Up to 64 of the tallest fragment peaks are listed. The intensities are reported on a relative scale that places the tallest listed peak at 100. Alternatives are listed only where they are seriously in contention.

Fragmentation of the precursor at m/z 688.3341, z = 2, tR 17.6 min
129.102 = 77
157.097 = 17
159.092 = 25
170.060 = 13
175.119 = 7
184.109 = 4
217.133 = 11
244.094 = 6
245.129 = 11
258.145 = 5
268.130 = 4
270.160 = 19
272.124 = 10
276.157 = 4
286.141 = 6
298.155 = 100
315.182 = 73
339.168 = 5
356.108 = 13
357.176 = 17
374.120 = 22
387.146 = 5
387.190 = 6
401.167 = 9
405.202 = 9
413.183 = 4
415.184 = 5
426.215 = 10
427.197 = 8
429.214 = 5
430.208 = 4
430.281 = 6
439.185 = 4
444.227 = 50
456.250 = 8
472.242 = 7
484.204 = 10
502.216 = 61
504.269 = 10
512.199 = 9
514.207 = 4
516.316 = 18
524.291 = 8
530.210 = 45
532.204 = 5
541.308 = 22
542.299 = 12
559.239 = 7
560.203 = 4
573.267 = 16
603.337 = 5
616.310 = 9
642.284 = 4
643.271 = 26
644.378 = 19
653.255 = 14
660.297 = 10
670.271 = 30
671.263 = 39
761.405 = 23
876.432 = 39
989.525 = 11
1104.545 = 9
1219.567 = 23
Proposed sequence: GVDDLDGTVVEEK [almost certain, 99%]
PTMs: none | Molecular formula: C57H94N14O25 | Theoretical neutral mass: 1374.6515 Da | Precursor error: +1.6 ppm | Matched intensity: 25% | Cleavages seen: 9 of 12 | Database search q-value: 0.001 | Specificity: one end was not made by the enzyme
Matched peaks: 129.102: a2; 157.097: b2; 258.145: y2-H2O; 272.124: b3; 276.157: y2; 286.141: internal LDG; 387.146: b4; 387.190: y3-H2O; 401.167: internal DLDG; 405.202: y3; 430.208: y8-NH3++; 504.269: y4; 603.337: y5; 761.405: y7; 876.432: y8; 989.525: y9; 1104.545: y10; 1219.567: y11

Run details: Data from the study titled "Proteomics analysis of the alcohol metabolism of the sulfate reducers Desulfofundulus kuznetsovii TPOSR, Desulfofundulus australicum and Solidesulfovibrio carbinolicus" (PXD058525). Sample details: organism: Desulfofundulus kuznetsovii; strain: TPOSR; material: cells; genotype: wild type; treatment: electron donor: lactate (control); dose: 20 mM; time: mid-exponential phase; setting: 55 °C. Proteins were proteolysed with trypsin. Fragment spectra were generated by HCD and measured on Orbitrap Exploris 480.